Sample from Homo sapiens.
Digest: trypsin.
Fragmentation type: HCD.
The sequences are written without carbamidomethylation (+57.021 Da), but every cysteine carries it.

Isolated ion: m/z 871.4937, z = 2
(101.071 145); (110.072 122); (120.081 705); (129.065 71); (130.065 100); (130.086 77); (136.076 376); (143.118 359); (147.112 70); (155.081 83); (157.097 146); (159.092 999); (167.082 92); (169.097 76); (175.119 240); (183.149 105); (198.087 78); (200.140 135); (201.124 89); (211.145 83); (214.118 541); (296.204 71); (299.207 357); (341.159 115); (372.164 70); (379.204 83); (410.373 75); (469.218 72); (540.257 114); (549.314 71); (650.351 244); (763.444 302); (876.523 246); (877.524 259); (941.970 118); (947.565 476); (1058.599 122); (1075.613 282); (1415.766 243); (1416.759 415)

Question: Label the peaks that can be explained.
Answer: 101.071 [immonium Q], 120.081 [immonium F], 155.081 [internal PG], 157.097 [b2], 159.092 [immonium W], 175.119 [y1], 183.149 [internal IP-CO], 211.145 [internal IP], 214.118 [b3], 341.159 [internal PGW], 372.164 [internal GWQ], 379.204 [y3], 469.218 [internal PGWQ], 540.257 [internal PGWQA], 549.314 [y5], 650.351 [y6], 763.444 [y7], 876.523 [y8], 877.524 [y8 iso1], 947.565 [y9], 1058.599 [y10-NH3], 1075.613 [y10], 1415.766 [y13], 1416.759 [y13 iso1]

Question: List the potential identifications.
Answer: VGGIPGWQALLTAVGFR
Certainty: 99%

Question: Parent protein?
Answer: Tetratricopeptide repeat protein 28 (TTC28, Q96AY4), residues 1775 to 1791.

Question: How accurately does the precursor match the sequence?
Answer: Calculation gives m/z 871.4910, hence an error of +3.1 ppm.

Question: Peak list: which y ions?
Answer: y1, y3, y5, y6, y7, y8, y9, y10 and y13.

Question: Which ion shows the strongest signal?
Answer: m/z: 159.092 | Ion: immonium W | Description: the immonium ion of tryptophan